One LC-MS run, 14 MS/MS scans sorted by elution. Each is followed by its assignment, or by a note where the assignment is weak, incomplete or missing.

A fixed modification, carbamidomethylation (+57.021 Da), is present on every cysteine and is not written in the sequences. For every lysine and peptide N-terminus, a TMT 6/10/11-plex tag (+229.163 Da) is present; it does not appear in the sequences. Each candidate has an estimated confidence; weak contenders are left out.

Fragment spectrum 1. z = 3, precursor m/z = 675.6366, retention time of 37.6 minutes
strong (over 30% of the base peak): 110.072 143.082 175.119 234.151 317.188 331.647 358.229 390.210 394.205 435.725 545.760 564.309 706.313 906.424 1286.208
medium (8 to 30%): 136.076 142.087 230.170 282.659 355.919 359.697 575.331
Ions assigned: y1 (175.119) | y3 (390.210) | y6 (706.313) | y8 (906.424) | b1 (358.229) | b3++ (331.647) | b3-H3PO4 (564.309) | b3-H3PO4++ (282.659) | b5-H3PO4++ (359.697) | imm. H (110.072) | cleaved tag (230.170)
Best match: QHS(+79.97)PGSTDSLSNDSQR
Chance of being right: 0.90
Monoisotopic mass: 2023.8799 Da
Precursor error: +4.0 ppm
Intensity explained: 58%
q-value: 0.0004
Source protein: Protein CBFA2T2 (Cbfa2t2, O70374)

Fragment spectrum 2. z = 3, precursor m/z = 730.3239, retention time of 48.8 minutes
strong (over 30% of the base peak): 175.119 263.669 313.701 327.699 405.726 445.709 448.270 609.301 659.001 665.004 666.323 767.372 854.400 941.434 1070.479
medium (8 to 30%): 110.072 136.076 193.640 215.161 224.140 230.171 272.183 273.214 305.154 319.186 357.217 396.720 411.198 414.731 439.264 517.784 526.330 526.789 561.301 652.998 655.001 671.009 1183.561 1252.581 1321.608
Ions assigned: y1 (175.119) | y5 (609.301) | y5++ (305.154) | y6 (666.323) | y7 (767.372) | y8 (854.400) | y9 (941.434) | y10 (1070.479) | y11 (1183.561) | b1++ (193.640) | y12-H2O (1252.581) | b3-H3PO4 (526.330) | b3-H3PO4++ (263.669) | b4-H3PO4++ (327.699) | b5-H3PO4++ (411.198) | imm. Y (136.076) | cleaved tag (230.171)
Best match: RAS(+79.97)QS(+79.97)SLESSTGPSYSR
Chance of being right: 0.75
Runners-up: RAS(+79.97)QSS(+79.97)LESSTGPSYSR, 0.25
Source protein: Regulating synaptic membrane exocytosis protein 2 (Rims2, Q9EQZ7)

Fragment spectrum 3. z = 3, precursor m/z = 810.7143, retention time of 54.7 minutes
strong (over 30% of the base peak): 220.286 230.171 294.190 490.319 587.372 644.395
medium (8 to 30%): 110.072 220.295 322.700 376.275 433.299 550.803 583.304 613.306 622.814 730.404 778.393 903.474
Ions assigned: y1 (376.275) | y2 (433.299) | y3 (490.319) | y4 (587.372) | y4++ (294.190) | y5 (644.395) | y5++ (322.700) | y8 (903.474) | cleaved tag (230.171)
Best match: LRDSASS(+79.97)AEDGEGSDGPGGK
Chance of being right: 0.35
Runners-up: LRDSAS(+79.97)SAEDGEGSDGPGGK, 0.30; LRDS(+79.97)ASSAEDGEGSDGPGGK, 0.20
Source protein: Sterile alpha motif domain-containing protein 14 (Samd14, Q8K070)

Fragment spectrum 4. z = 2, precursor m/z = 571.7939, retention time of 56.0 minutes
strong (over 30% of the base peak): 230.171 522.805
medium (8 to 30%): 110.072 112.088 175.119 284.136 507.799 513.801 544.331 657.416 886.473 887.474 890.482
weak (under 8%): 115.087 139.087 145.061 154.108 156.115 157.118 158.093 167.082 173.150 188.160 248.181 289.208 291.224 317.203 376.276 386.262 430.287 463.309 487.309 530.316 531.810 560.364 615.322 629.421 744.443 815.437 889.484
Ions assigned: y1 (175.119) | b1 (317.203) | b2 (430.287) | b3 (487.309) | b4 (544.331) | b5 (657.416) | b6 (744.443) | y1-NH3 (158.093) | y7-H3PO4 (615.322) | a1 (289.208) | a5 (629.421) | precursor-H3PO4++ (522.805) | int SG (145.061) | imm. R-NH3 (112.088) | cleaved tag (230.171)
Best match: SLGGLSGS(+79.97)R
Chance of being right: 0.85
Runners-up: SLGGLS(+79.97)GSR, 0.10
Monoisotopic mass: 1141.5695 Da
Precursor error: +3.2 ppm
Intensity explained: 61%
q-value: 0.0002
Source protein: RUN domain-containing protein 3B (Rundc3b, Q6PDC0)

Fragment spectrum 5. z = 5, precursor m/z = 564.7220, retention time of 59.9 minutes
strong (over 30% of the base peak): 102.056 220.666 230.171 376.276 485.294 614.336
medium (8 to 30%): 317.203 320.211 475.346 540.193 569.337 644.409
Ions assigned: y1 (376.276) | y2 (475.346) | y8++ (644.409) | b1 (317.203) | b3 (485.294) | b4 (614.336) | b7-H3PO4++ (569.337) | imm. E (102.056) | cleaved tag (230.171)
Best match: SPAEPKS(+79.97)PAEAKSPAEVK
Chance of being right: 0.85
Monoisotopic mass: 2818.5653 Da
Precursor error: +2.9 ppm
Intensity explained: 81%
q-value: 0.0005
Source protein: Neurofilament heavy polypeptide (Nefh, P19246)

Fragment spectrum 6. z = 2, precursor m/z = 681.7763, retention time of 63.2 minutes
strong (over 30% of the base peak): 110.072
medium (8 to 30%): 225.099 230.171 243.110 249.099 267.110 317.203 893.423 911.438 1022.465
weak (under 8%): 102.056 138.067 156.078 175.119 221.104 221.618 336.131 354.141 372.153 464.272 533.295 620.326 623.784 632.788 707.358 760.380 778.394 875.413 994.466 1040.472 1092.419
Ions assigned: y2 (243.110) | y3 (372.153) | b1 (317.203) | b2 (464.272) | y2-H2O (225.099) | y3-H2O (354.141) | b3-H3PO4 (533.295) | b4-H3PO4 (620.326) | b5-H3PO4 (707.358) | b6-H3PO4 (778.394) | b7-H3PO4 (893.423) | b8-H3PO4 (1022.465) | precursor-H3PO4++ (632.788) | int EH-H2O (249.099) | int EH (267.110) | imm. E (102.056) | imm. H (110.072) | cleaved tag (230.171)
Best match: SFS(+79.97)SSADEHS
Chance of being right: 0.70
Runners-up: SFSS(+79.97)SADEHS, 0.20; SFSSS(+79.97)ADEHS, 0.10
Source protein: Small glutamine-rich tetratricopeptide repeat-containing protein beta (Sgtb, Q8VD33)

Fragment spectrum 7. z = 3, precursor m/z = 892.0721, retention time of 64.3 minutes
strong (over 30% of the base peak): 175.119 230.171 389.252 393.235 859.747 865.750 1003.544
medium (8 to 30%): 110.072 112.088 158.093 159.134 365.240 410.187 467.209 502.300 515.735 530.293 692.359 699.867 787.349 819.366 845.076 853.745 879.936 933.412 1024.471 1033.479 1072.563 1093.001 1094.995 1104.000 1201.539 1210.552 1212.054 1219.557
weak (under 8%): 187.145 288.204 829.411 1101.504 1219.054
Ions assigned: y1 (175.119) | y2 (288.204) | y3 (389.252) | y6 (692.359) | y9 (1003.544) | b1 (393.235) | b2 (530.293) | b4 (819.366) | b4++ (410.187) | b5 (933.412) | b5++ (467.209) | b6++ (515.735) | b7 (1101.504) | y1-NH3 (158.093) | y10-H3PO4 (1072.563) | a1 (365.240) | a2 (502.300) | imm. H (110.072) | imm. R-NH3 (112.088) | cleaved tag (230.171)
Best match: YHCENPASCRS(+79.97)PTLSTDTLR
Chance of being right: 0.95
Monoisotopic mass: 2673.1879 Da
Precursor error: +2.4 ppm
Intensity explained: 56%
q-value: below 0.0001
Source protein: IQ motif and SEC7 domain-containing protein 3 (Iqsec3, Q3TES0)

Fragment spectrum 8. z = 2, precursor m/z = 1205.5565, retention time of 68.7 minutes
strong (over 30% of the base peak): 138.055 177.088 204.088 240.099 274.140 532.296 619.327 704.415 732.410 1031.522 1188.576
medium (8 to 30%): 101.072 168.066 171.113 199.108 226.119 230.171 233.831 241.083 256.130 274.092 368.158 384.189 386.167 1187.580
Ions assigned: y2 (177.088) | y3 (274.140) | b3 (532.296) | b4 (619.327) | b5 (732.410) | b8 (1031.522) | y3-H2O (256.130) | y4-H2O (384.189) | b10-H3PO4 (1187.580) | a5 (704.415) | int PT-CO (171.113) | int PT (199.108) | int PQ (226.119) | int QQE-H2O (368.158) | int QQE (386.167) | imm. Q (101.072) | cleaved tag (230.171)
Best match: SSQSLPSDSS(+79.97)PQLQQEQPTG
Chance of being right: 0.80
Runners-up: SSQSLPSDS(+79.97)SPQLQQEQPTG, 0.10
Source protein: Synaptojanin-1 (Synj1, Q8CHC4)

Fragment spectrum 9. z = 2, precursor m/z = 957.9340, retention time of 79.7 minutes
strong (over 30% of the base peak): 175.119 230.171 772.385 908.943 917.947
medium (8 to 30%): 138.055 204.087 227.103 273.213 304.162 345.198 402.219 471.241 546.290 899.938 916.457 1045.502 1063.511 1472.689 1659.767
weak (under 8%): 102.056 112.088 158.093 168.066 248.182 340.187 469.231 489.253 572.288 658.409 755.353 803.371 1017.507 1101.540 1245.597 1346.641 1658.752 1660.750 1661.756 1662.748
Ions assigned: y1 (175.119) | y2 (304.162) | y4 (546.290) | y6 (772.385) | y9 (1101.540) | y11 (1245.597) | y12 (1346.641) | b1 (345.198) | b2 (402.219) | y1-NH3 (158.093) | y6-NH3 (755.353) | y14-H3PO4 (1472.689) | b3-H3PO4 (471.241) | b4-H3PO4 (572.288) | b7-H3PO4 (803.371) | b8-H3PO4 (916.457) | b9-H3PO4 (1045.502) | precursor-H3PO4++ (908.943) | int EP (227.103) | int LEP (340.187) | int LEPE (469.231) | imm. E (102.056) | imm. R-NH3 (112.088) | cleaved tag (230.171)
Best match: DGS(+79.97)TGSSLEPELEER
Chance of being right: 0.75
Runners-up: DGST(+79.97)GSSLEPELEER, 0.25
Source protein: Rho GTPase-activating protein 39 (Arhgap39, P59281)

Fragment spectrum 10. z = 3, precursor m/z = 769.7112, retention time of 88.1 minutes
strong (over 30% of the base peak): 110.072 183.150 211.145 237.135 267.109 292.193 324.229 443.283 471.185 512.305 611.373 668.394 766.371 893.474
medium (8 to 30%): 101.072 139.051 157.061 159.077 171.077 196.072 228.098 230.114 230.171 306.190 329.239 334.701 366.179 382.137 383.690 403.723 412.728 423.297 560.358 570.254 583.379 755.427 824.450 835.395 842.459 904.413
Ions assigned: y4 (471.185) | y5 (570.254) | y8 (893.474) | b1 (329.239) | b2 (443.283) | b5 (766.371) | b3-H3PO4 (512.305) | b4-H3PO4 (611.373) | b5-H3PO4 (668.394) | b6-H3PO4 (755.427) | b6-H2O (835.395) | b7-H3PO4 (842.459) | int SA (159.077) | int PL-CO (183.150) | int PL (211.145) | int TQ (230.114) | int VH (237.135) | int HE (267.109) | int PLL (324.229) | int VHE (366.179) | int HED (382.137) | int PLLV (423.297) | int PLLVH (560.358) | imm. Q (101.072) | imm. H (110.072) | cleaved tag (230.171)
Best match: VNS(+79.97)VGSSASSTQPLLVHEDA
Chance of being right: 0.99
Monoisotopic mass: 2306.0994 Da
Precursor error: +5.3 ppm
Intensity explained: 75%
Source protein: Mast/stem cell growth factor receptor Kit (Kit, P05532)

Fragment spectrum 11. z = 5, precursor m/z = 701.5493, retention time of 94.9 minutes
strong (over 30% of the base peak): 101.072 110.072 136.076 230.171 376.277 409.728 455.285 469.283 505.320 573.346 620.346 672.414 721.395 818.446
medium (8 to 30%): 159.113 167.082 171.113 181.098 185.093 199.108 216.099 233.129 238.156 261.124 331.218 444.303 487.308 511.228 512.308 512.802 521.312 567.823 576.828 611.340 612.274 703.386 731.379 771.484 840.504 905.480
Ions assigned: y1 (376.277) | y2 (505.320) | y3 (620.346) | y4 (721.395) | y5 (818.446) | y5++ (409.728) | y6 (905.480) | b1 (331.218) | b2 (444.303) | b3 (573.346) | b4 (672.414) | b5 (771.484) | y2-H2O (487.308) | y4-H2O (703.386) | b6-H3PO4 (840.504) | int PS-H2O (167.082) | int TP-CO (171.113) | int TP-H2O (181.098) | int PS (185.093) | int TP (199.108) | int SQ (216.099) | int PY-CO (233.129) | int PY (261.124) | imm. Q (101.072) | imm. H (110.072) | imm. Y (136.076) | cleaved tag (230.171)
Best match: TLEVVS(+79.97)PSQSVTGSAGHTPYYQSPTDEK
Chance of being right: 0.90
Monoisotopic mass: 3502.6911 Da
Precursor error: +5.4 ppm
Intensity explained: 77%
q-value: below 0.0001
Source protein: Microtubule-associated protein 1B (Map1b, P14873)

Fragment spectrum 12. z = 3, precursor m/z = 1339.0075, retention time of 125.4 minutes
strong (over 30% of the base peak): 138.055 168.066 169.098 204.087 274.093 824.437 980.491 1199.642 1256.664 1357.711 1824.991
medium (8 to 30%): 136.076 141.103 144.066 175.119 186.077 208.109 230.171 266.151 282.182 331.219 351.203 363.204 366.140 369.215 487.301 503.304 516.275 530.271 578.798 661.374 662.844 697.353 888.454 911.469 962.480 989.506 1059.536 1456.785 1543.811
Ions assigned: y1 (175.119) | y4 (487.301) | y8 (888.454) | y9 (989.506) | y11 (1199.642) | y12 (1256.664) | y13 (1357.711) | y14 (1456.785) | y15 (1543.811) | y18 (1824.991) | b1 (331.219) | b3 (503.304) | b5 (661.374) | b6 (824.437) | b7 (911.469) | b8-H3PO4 (980.491) | int PA-CO (141.103) | int PA (169.098) | int PPA (266.151) | int PAL (282.182) | int PPPA (363.204) | int PALS (369.215) | imm. Y (136.076) | cleaved tag (230.171)
Best match: TTAGTYSS(+79.97)PPPASYSTLQAPALSVTGPITANSEQIAR
Chance of being right: 0.85
Monoisotopic mass: 4013.9826 Da
Precursor error: +4.5 ppm
Intensity explained: 58%
Source protein: TOM1-like protein 2 (Tom1l2, Q5SRX1)

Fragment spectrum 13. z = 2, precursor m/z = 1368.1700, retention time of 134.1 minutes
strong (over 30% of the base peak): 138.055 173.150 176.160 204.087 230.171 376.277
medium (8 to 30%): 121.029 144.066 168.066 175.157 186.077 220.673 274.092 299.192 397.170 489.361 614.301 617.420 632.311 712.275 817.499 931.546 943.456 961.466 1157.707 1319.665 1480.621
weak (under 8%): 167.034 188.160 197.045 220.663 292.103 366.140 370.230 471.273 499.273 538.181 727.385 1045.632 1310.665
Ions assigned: y1 (376.277) | y2 (489.361) | y3 (617.420) | y5 (817.499) | y6 (931.546) | y8 (1157.707) | b1 (397.170) | b4 (712.275) | b2-H3PO4 (370.230) | b3-H3PO4 (499.273) | b4-H3PO4 (614.301) | b5-H3PO4 (727.385) | b7-H3PO4 (943.456) | b12-H3PO4 (1480.621) | cleaved tag (230.171)
Best match: S(+79.97)AEDLTDGSYDDILNAEQLK
Chance of being right: 0.99
Monoisotopic mass: 2734.2992 Da
Precursor error: +9.6 ppm
Intensity explained: 43%
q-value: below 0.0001
Source protein: Armadillo repeat-containing protein 10 (Armc10, Q9D0L7)

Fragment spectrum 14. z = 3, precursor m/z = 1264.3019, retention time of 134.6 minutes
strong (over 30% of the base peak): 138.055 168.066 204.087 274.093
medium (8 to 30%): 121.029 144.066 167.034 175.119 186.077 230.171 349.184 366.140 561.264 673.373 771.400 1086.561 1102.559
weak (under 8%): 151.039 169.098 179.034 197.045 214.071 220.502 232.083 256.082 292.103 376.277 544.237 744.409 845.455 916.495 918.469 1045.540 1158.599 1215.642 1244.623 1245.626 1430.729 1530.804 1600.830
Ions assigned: y1 (175.119) | y3 (349.184) | y5 (561.264) | y7 (771.400) | y8 (918.469) | y10 (1086.561) | y12 (1244.623) | b4 (673.373) | b5 (744.409) | b6 (845.455) | b7 (916.495) | b8 (1045.540) | b9 (1102.559) | b10 (1215.642) | b12 (1430.729) | b14 (1600.830) | y5-NH3 (544.237) | cleaved tag (230.171) | y12 M+1 (1245.626)
Best match: LNTDATAEGLNTVAPVS(+79.97)PSQSLASAPAFPIPDSSR
Chance of being right: 0.50
Runners-up: LNTDATAEGLNTVAPVSPSQS(+79.97)LASAPAFPIPDSSR, 0.20; LNTDATAEGLNTVAPVSPS(+79.97)QSLASAPAFPIPDSSR, 0.15

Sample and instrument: The biological material was derived from Mus musculus. Sample conditions: method: TMT labelled, phosphopeptide enrichment, LC-MS/MS. Digest: trypsin. Tandem mass spectra were obtained by HCD.